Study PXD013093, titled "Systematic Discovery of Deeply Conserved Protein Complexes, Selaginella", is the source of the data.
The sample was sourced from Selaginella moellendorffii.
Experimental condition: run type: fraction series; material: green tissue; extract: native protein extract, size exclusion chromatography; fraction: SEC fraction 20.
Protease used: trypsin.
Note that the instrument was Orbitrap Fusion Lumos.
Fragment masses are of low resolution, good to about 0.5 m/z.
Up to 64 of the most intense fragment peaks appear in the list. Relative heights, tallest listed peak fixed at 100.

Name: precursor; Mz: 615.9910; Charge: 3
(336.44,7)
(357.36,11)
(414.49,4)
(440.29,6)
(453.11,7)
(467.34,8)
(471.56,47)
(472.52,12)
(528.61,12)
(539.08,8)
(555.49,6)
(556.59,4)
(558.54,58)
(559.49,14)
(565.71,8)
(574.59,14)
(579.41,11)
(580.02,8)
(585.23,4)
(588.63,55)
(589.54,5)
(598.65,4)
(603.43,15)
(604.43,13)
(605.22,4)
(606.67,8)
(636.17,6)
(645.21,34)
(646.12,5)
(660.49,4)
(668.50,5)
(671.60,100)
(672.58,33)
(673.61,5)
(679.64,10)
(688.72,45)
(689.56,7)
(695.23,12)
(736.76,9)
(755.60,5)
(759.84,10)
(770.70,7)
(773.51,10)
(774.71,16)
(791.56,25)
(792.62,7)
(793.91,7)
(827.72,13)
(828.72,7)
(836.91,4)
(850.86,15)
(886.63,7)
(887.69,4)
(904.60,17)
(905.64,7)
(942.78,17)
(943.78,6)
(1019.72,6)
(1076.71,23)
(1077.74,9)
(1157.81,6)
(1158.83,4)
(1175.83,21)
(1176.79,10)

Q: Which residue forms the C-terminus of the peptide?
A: Residue: lysine (K).

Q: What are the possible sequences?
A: EAQEYGLIDGVISNPLK (prob. 0.99)

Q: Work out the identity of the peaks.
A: y6++ (336.44), y3+ (357.36), y8++ (414.49), b4-H2O+ (440.29), b8++ (453.11), y4+ (471.56), y4+ 13C (472.52), y10++ (528.61), b10++ (539.08), y5+ (558.54), y5+ 13C (559.49), b11-H2O++ (579.41), y11++ (585.23), b11++ (588.63), b5-H2O+ (603.43), b12-H2O++ (636.17), b12++ (645.21), b6-H2O+ (660.49), y6+ (671.60), y6+ 13C (672.58), b13-H2O++ (679.64), b13++ (688.72), y13++ (695.23), b14-H2O++ (736.76), y14++ (759.84), y7+ (770.70), b7-H2O+ (773.51), b7+ (791.56), b7+ 13C (792.62), y8+ (827.72), y8+ 13C (828.72), b16++ (850.86), b8-H2O+ (886.63), b8-H2O+ 13C (887.69), b8+ (904.60), b8+ 13C (905.64), y9+ (942.78), y9+ 13C (943.78), b9+ (1019.72), b10+ (1076.71), b10+ 13C (1077.74), b11-H2O+ (1157.81), b11-H2O+ 13C (1158.83), b11+ (1175.83), b11+ 13C (1176.79)

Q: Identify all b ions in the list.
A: b7, b8, b9, b10, b11, b12, b13 and b16.